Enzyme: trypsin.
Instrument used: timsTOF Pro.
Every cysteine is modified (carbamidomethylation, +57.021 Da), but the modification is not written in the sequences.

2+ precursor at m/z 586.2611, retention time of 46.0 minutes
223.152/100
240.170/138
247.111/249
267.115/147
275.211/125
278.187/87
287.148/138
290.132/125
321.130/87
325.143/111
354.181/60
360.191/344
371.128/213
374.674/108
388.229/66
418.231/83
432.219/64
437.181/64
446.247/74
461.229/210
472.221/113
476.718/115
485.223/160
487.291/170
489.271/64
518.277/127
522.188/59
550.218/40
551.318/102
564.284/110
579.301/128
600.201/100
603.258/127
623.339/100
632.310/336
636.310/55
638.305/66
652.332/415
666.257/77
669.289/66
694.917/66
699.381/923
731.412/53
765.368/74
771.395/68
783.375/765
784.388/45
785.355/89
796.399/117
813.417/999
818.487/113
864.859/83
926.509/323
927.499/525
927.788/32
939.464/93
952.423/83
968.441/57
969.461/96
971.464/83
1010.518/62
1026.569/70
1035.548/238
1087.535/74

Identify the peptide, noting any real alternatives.
1) DSWMYAAAEK (99%)

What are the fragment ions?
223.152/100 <none>
240.170/138 <none>
247.111/249 <none>
267.115/147 <none>
275.211/125 <none>
278.187/87 <none>
287.148/138 <none>
290.132/125 <none>
321.130/87 <none>
325.143/111 <none>
354.181/60 <none>
360.191/344 <none>
371.128/213 <none>
374.674/108 <none>
388.229/66 <none>
418.231/83 <y4>
432.219/64 <none>
437.181/64 <none>
446.247/74 <none>
461.229/210 <none>
472.221/113 <none>
476.718/115 <y8-NH3++>
485.223/160 <y8++>
487.291/170 <none>
489.271/64 <y5>
518.277/127 <none>
522.188/59 <none>
550.218/40 <none>
551.318/102 <none>
564.284/110 <none>
579.301/128 <none>
600.201/100 <none>
603.258/127 <none>
623.339/100 <none>
632.310/336 <none>
636.310/55 <none>
638.305/66 <none>
652.332/415 <y6>
666.257/77 <none>
669.289/66 <none>
694.917/66 <none>
699.381/923 <none>
731.412/53 <none>
765.368/74 <y7-H2O>
771.395/68 <none>
783.375/765 <y7>
784.388/45 <none>
785.355/89 <none>
796.399/117 <none>
813.417/999 <none>
818.487/113 <none>
864.859/83 <none>
926.509/323 <none>
927.499/525 <none>
927.788/32 <none>
939.464/93 <none>
952.423/83 <y8-NH3>
968.441/57 <none>
969.461/96 <y8>
971.464/83 <none>
1010.518/62 <none>
1026.569/70 <none>
1035.548/238 <none>
1087.535/74 <none>

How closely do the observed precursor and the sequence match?
Since the calculated m/z is 586.2581, the error works out to +5.2 ppm.